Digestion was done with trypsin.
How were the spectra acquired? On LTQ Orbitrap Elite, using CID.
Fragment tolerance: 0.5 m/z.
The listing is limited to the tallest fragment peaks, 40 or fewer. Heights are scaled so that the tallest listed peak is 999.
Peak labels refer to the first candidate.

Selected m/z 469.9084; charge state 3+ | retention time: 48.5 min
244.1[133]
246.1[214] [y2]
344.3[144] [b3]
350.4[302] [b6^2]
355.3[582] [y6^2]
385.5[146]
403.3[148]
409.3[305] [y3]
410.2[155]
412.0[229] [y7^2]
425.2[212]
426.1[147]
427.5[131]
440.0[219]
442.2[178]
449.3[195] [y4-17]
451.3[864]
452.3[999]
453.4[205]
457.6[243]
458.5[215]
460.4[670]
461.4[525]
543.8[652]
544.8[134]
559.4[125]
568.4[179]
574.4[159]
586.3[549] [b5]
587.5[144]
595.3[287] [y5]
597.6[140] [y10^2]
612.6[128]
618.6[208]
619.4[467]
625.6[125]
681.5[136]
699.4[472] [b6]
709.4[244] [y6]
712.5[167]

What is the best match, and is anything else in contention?
LTEELINEGYAR, probability 99%